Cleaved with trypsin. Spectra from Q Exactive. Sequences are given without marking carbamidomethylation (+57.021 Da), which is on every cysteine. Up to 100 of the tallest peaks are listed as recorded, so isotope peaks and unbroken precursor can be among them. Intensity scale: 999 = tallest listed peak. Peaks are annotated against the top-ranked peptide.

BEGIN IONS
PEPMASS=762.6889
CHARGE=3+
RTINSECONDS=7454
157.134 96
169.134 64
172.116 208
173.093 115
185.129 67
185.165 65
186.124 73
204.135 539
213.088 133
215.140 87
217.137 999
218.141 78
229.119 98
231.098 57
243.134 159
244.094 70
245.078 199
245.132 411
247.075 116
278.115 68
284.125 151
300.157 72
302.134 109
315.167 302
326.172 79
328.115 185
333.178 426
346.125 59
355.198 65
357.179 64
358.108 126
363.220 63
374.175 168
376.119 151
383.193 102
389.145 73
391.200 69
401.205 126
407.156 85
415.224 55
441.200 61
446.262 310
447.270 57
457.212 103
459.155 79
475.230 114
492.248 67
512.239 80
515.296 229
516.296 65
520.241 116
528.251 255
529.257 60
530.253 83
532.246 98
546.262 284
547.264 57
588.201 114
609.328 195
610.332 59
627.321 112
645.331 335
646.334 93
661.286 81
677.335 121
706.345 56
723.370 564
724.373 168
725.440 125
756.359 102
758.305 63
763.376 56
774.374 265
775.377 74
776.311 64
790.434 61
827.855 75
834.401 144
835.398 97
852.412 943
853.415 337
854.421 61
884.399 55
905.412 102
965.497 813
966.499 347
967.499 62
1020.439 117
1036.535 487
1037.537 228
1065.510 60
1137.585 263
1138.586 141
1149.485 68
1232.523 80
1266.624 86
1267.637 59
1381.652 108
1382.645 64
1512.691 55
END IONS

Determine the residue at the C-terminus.
The residue is lysine (K).

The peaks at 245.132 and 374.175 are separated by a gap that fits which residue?
The gap is 129.043, which matches glutamate (E), residue mass 129.043.

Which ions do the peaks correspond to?
mz,ion
157.134,internal AL-CO
173.093,internal TA
185.129,internal AL
186.124,y2-H2O
204.135,y2
213.088,internal ET-H2O
215.140,internal IE-CO
217.137,a2
218.141,a2 M+1
229.119,internal VE
231.098,internal ET
243.134,internal IE
244.094,internal EN
245.078,internal DE
245.132,b2
247.075,internal MD
278.115,internal NY
284.125,internal ETA-H2O
300.157,internal AVE
302.134,internal ETA
315.167,y3-H2O
328.115,internal DET-H2O
333.178,y3
346.125,internal DET
357.179,internal LEN
358.108,internal EMD-H2O
374.175,b3
376.119,internal EMD
389.145,internal ENY-H2O
391.200,internal NYL
401.205,internal ETAV
407.156,internal ENY
446.262,y4
447.270,y4 M+1
457.212,b4-H2O
520.241,internal LENY
528.251,b5-H2O
529.257,b5-H2O M+1
546.262,b5
547.264,b5 M+1
609.328,y5
610.332,y5 M+1
627.321,b6-H2O
645.331,b6
646.334,b6 M+1
706.345,y6-NH3
723.370,y6
724.373,y6 M+1
756.359,b7-H2O
774.374,b7
775.377,b7 M+1
834.401,y7-H2O
835.398,y7-H2O M+1
852.412,y7
853.415,y7 M+1
854.421,y7 M+2
905.412,b8
965.497,y8
966.499,y8 M+1
967.499,y8 M+2
1020.439,b9
1036.535,y9
1037.537,y9 M+1
1137.585,y10
1138.586,y10 M+1
1149.485,b10
1232.523,b11-H2O
1266.624,y11
1267.637,y11 M+1
1381.652,y12
1382.645,y12 M+1
1512.691,y13

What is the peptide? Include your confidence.
MIETAVEMDETALENYLEGK (99%)